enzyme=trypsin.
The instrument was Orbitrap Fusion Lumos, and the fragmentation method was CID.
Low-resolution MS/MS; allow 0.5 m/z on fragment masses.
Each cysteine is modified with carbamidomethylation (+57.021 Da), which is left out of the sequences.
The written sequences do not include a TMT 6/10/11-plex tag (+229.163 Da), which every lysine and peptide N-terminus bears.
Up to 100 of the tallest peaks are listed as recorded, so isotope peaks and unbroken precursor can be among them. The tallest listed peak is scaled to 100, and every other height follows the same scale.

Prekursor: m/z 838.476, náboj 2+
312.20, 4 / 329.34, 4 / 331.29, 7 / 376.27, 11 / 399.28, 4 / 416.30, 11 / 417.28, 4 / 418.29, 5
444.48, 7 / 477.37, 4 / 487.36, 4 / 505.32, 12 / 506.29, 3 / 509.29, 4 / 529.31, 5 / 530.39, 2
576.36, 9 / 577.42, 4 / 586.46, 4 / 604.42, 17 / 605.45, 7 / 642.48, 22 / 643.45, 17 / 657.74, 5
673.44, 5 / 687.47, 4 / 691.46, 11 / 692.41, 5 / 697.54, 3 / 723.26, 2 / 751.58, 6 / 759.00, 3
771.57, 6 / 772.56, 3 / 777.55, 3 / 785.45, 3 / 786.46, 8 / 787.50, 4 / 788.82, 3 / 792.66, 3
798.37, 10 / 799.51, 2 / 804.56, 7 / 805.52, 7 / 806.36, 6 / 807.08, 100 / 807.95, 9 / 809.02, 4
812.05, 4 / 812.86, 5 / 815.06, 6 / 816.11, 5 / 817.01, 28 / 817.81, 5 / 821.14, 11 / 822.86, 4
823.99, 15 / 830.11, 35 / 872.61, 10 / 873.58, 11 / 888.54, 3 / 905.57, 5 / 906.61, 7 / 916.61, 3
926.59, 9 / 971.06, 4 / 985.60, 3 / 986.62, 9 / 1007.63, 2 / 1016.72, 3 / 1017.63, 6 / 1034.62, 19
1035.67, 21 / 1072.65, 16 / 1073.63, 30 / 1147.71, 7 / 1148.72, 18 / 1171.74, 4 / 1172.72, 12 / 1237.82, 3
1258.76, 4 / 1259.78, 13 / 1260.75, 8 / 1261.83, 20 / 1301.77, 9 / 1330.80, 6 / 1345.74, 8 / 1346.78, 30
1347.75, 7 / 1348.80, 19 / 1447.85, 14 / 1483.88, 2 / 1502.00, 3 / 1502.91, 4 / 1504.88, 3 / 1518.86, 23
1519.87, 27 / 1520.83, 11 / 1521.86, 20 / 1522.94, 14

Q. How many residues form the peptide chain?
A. The peptide has 14 residues.

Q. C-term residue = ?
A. Arginine (R).

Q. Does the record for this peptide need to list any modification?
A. No.

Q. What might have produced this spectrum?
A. TSSVSITEIISPGR (99%)

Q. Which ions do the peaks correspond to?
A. 329.34 [y3], 416.30 [y4], 529.31 [y5], 642.48 [y6], 771.57 [y7], 872.61 [y8], 985.60 [y9], 1072.65 [y10], 1171.74 [y11], 1258.76 [y12], 1345.74 [y13], 331.29 [b1], 418.29 [b2], 505.32 [b3], 604.42 [b4], 691.46 [b5], 804.56 [b6], 905.57 [b7], 1034.62 [b8], 1147.71 [b9], 1502.00 [b13], 312.20 [y3-NH3], 399.28 [y4-NH3], 487.36 [b3-H2O], 786.46 [b6-H2O], 1483.88 [b13-H2O], 477.37 [a3], 576.36 [a4], 417.28 [y4 M+1], 506.29 [b3 M+1], 530.39 [y5 M+1], 605.45 [b4 M+1], 692.41 [b5 M+1], 772.56 [y7 M+1]

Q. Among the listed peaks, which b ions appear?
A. b1, b2, b3, b4, b5, b6, b7, b8, b9 and b13.

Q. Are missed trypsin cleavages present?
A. No.